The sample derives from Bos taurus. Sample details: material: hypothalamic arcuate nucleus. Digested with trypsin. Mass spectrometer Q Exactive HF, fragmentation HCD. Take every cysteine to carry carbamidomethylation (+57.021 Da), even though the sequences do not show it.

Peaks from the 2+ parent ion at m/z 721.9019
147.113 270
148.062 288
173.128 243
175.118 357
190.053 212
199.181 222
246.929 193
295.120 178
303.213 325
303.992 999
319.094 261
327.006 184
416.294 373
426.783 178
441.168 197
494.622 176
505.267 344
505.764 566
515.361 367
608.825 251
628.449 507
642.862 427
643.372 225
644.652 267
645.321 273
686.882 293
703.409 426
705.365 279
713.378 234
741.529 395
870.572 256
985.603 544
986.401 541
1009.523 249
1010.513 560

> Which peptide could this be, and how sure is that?
1. ASGNQDEILVIRK [99%]

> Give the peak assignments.
147.113 y1
303.213 y2
416.294 y3
426.783 y7-18^2+
441.168 b5-17
515.361 y4
628.449 y5
642.862 y11^2+
713.378 p-17^2+
741.529 y6
870.572 y7
985.603 y8

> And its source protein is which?
Dynamin-1 (DNM1, Q08DF4), residues 511 to 523.

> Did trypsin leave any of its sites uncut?
1; cleavage was missed after R12.

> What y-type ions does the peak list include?
y1, y2, y3, y4, y5, y6, y7, y8 and y11.